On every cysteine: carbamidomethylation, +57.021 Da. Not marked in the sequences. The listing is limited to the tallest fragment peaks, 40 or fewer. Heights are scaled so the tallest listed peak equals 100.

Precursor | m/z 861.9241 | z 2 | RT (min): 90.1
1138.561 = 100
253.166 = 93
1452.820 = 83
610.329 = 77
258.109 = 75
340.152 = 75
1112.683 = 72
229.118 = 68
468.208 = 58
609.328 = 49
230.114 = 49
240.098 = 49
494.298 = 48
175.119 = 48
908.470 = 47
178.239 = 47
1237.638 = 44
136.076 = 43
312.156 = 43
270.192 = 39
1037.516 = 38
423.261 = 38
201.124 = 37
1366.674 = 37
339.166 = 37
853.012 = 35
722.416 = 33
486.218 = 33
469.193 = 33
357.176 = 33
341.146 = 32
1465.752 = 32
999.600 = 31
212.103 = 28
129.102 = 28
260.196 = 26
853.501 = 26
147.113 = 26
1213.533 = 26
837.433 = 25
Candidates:
1. QEVEVTEADIDAYLK, probability 0.99
Chemical formula: C75H119N17O29
Precursor error: -1.3 ppm
Explained intensity: 63%
Cleavages seen: 13 of 14
Measured neutral mass: 1721.834 Da
Labelled peaks:
- y1, 147.113
- y2, 260.196
- y3, 423.261
- y4, 494.298
- y5, 609.328
- y6, 722.416
- y7, 837.433
- y8, 908.470
- y9, 1037.516
- y10, 1138.561
- y11, 1237.638
- y12, 1366.674
- y13, 1465.752
- b2, 258.109
- b3, 357.176
- b4, 486.218
- y1-H2O, 129.102
- b2-H2O, 240.098
- b3-H2O, 339.166
- b3-NH3, 340.152
- b4-H2O, 468.208
- b4-NH3, 469.193
- a2, 230.114
- int VT, 201.124
- int EV, 229.118
- imm. Y, 136.076

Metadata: Sample origin: Moorella thermoacetica ATCC 39073. Sample conditions: strain: ATCC 39073. The protease here was trypsin. For these measurements the instrument was Orbitrap Fusion Lumos and fragmentation was done by HCD.